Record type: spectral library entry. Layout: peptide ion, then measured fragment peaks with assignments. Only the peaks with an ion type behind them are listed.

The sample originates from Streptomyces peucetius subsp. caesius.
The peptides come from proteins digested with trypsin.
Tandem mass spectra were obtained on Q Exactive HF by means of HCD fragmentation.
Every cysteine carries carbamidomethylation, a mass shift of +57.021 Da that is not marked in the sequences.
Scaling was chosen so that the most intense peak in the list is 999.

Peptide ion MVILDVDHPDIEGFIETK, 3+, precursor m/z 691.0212
147.113 82 y1
203.121 999 a2
230.150 75 y2-H2O
231.116 445 b2
248.161 273 y2
326.171 71 int PDI
342.201 57 int ILD
344.196 63 b3
352.163 69 int VDH
359.192 122 y3-H2O
377.200 54 y3
490.284 53 y4
659.307 55 int PDIEGF
694.375 52 y6
823.415 68 y7
864.427 85 y15 2+
920.972 80 y16 2+
936.512 51 y8
1148.587 296 y10
Confidence: 99%

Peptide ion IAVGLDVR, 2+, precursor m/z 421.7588
72.081 334 V immonium
86.097 999 L/I immonium
143.118 58 int AV-CO
157.134 204 a2
158.092 28 y1-NH3
171.113 22 int AV
175.119 186 y1
185.129 194 b2
257.163 14 y2-NH3
274.187 273 y2
286.140 16 int GLD
559.323 100 y5
658.387 84 y6
729.421 30 y7
Confidence: 98%

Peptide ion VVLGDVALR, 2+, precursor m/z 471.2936
72.081 999 V immonium
86.097 561 L/I immonium
88.040 21 D immonium
112.088 22 R-NH3 immonium
143.118 42 int LG-CO
157.133 23 int AL-CO
158.092 26 y1-NH3
171.114 63 int LG
171.149 986 a2
175.120 212 y1
185.129 29 int AL
185.165 68 int VL-CO
199.144 411 b2
213.159 31 int VL
271.176 26 y2-NH3
286.140 50 int LGD
288.203 20 y2
342.213 30 y3-NH3
343.160 30 int GDVA
359.239 59 y3
458.308 247 y4
573.335 69 y5
630.357 327 y6
743.441 482 y7
842.503 19 y8
Confidence: 99%

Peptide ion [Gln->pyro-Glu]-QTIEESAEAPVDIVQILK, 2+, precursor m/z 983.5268
147.113 119 y1
159.077 71 int SA
197.129 76 int PV
199.180 113 int IL-CO
201.088 126 int AE
215.139 65 int TI
227.175 134 int IL
228.135 83 int VQ
241.082 232 int EE-H2O
243.134 395 int IE
259.093 590 int EE
260.197 184 y2
270.110 74 int ESA-H2O
288.119 76 int ESA
298.177 172 a3
308.161 546 b3-H2O
312.156 257 int PVD
326.171 416 b3
328.114 302 int EES-H2O
341.219 90 int IVQ
346.124 131 int EES
354.166 76 int IEE-H2O
372.177 197 int IEE
373.282 97 y3
425.240 215 int PVDI
455.214 577 b4
483.329 67 y4-H2O
484.319 80 y4-NH3
501.340 199 y4
566.246 66 b5-H2O
584.255 262 b5
600.409 177 y5
652.371 209 int PVDIVQ
671.289 111 b6
713.494 104 y6
724.309 197 b7-H2O
828.518 124 y7
1024.642 999 y9
1095.680 475 y10
1206.701 71 y11-H2O
1224.722 261 y11
1295.760 159 y12
1382.790 221 y13
Confidence: 99%